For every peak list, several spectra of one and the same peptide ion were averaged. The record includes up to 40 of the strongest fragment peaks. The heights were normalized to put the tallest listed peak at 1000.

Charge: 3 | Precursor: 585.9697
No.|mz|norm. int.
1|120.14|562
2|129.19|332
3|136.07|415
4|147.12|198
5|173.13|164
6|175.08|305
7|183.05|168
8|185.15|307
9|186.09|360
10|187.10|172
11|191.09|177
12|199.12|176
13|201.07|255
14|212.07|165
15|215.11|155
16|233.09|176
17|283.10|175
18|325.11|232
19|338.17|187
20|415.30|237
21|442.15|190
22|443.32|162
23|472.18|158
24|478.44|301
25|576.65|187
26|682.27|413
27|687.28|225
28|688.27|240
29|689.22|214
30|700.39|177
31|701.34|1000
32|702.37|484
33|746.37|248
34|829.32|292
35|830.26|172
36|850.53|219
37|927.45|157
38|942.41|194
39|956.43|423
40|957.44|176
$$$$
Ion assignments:
y1 +K	147.12
y6	701.34
y8 +LI	927.45
b3 +SHL	338.17
b6 +TQD	682.27
b7 +M[+15.9949]	829.32
b7^2	415.30
b8 +L	942.41
b10^2 +IP	576.65
b8^2 or y4-H2O	472.18
y6+i	702.37
b7+i	830.26
Proposed peptide: SHLTQDM[+15.9949]LIPNTELK
Est. probability: 0.98
Mods: oxidation on M7 | Share of listed intensity explained: 35% | Residues whose order the peaks leave open: S1-L3, T4-D6, N11-L14

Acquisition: Organism(s): Zea mays. The fragments were produced by HCD. Expect fragment mass errors of up to 0.5 m/z.